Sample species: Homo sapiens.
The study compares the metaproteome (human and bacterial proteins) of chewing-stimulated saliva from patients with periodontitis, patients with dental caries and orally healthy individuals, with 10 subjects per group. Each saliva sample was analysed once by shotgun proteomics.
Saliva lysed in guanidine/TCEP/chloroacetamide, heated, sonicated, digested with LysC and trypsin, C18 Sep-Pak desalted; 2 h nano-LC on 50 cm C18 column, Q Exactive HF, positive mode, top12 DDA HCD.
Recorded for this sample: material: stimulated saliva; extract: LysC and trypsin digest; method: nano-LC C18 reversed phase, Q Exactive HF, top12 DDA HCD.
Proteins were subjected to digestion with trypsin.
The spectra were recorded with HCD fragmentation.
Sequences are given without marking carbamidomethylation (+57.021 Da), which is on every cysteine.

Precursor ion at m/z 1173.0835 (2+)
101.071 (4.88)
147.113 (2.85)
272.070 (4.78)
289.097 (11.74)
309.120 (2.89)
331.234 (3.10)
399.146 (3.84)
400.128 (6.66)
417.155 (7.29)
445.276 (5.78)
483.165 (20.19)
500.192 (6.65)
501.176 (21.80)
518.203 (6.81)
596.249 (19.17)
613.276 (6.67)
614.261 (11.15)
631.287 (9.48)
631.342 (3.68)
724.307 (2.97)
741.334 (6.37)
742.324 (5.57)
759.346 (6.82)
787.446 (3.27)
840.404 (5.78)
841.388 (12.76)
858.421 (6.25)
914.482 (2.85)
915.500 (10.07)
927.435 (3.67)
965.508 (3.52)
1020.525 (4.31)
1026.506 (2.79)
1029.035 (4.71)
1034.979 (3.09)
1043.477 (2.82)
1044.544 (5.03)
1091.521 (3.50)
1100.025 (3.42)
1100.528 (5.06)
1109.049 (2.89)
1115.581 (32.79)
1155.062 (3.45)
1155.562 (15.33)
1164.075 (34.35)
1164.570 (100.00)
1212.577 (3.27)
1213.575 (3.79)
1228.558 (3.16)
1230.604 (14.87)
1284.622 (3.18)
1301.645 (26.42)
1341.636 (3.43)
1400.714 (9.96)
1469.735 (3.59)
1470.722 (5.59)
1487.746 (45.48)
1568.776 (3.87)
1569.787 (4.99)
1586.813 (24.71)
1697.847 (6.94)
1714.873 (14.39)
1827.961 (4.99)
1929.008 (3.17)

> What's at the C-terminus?
That is lysine (K).

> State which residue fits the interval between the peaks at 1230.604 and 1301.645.
The peaks are 71.041 apart, matching alanine (A) with residue mass 71.037.

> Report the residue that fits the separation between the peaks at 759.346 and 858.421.
The residue matching the gap of 99.075 is valine (V), residue mass 99.068.

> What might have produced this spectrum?
QCQTLQVSVADAEQRGENALK (99%)

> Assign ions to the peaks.
101.071,a1
147.113,y1
272.070,b2-17
289.097,b2
331.234,y3
399.146,b3-18
400.128,b3-17
417.155,b3
445.276,y4
500.192,b4-18
501.176,b4-17
518.203,b4
613.276,b5-18
614.261,b5-17
631.287,b5
631.342,y6
741.334,b6-18
742.324,b6-17
759.346,b6
787.446,y7
840.404,b7-18
841.388,b7-17
858.421,b7
914.482,y17^2+
915.500,y8
927.435,b8-18
1020.525,y19-17^2+
1026.506,b9-18
1029.035,y19^2+
1034.979,b19-17^2+
1043.477,b19^2+
1044.544,y9
1091.521,b20-17^2+
1100.025,b20^2+
1100.528,y20-17^2+
1109.049,y20^2+
1115.581,y10
1164.075,precursor-18^2+
1164.570,precursor-17^2+
1212.577,b11-18
1213.575,b11-18 isotope
1230.604,y11
1284.622,y12-17
1301.645,y12
1400.714,y13
1469.735,y14-18
1470.722,y14-17
1487.746,y14
1569.787,y15-17
1586.813,y15
1697.847,y16-17
1714.873,y16
1827.961,y17
1929.008,y18

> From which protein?
Keratin, type II cytoskeletal 4 (KRT4, P19013), residues 375 to 395.

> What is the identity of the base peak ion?
Peak m/z 1164.570 -> precursor-17^2+: the whole peptide after loss of ammonia.

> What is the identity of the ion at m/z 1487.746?
The peak at m/z 1487.746 is y14: the last 14 residues (SVADAEQRGENALK), charge 1+.

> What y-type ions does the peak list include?
y1, y3, y4, y6, y7, y8, y9, y10, y11, y12, y13, y14, y15, y16, y17, y18, y19 and y20.